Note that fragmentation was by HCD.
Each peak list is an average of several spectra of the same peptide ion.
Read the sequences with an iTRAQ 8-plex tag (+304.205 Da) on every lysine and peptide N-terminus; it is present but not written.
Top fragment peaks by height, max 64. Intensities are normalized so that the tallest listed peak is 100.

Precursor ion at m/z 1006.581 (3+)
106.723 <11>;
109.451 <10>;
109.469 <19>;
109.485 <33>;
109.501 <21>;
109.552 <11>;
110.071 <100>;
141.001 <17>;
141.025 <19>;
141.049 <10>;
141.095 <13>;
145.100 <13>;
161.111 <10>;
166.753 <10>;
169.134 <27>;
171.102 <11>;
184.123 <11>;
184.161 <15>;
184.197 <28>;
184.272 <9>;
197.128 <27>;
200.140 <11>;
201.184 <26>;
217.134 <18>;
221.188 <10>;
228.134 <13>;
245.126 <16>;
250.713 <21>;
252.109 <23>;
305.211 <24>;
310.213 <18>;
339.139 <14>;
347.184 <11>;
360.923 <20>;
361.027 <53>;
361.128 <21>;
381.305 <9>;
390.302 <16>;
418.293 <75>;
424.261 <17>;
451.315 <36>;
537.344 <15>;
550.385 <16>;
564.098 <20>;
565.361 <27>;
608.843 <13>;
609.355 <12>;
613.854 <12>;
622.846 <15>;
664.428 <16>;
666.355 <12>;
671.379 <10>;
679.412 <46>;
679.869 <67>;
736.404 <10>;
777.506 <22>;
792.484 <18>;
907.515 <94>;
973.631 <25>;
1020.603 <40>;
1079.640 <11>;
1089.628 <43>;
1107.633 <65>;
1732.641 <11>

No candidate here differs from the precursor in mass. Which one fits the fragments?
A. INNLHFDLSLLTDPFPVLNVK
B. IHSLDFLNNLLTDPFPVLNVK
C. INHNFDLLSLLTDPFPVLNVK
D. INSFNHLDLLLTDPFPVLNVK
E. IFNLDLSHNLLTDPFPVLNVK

E fits best.

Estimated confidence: very high, 99%
Identified fragments: imm. H = 110.07, int(PV-CO) = 169.13, int(PV) = 197.13, int(NL-CO) = 200.14, int(PF-CO) = 217.13, int(NL) = 228.13, int(PF) = 245.13, int(HN) = 252.11, tag ion = 305.21, int(PVL) = 310.21, int(SHN) = 339.14, a1 = 390.30, b1 = 418.29, y1 = 451.32, y2 = 550.39, b2 = 565.36, b8^2 = 622.85, y3 = 664.43, b3 = 679.41, b9^2 = 679.87, b10^2 = 736.40, y4 = 777.51, b4 = 792.48, b5 = 907.52, y6 = 973.63, b6 = 1020.60, a7 = 1079.64, b7-H2O = 1089.63, b7 = 1107.63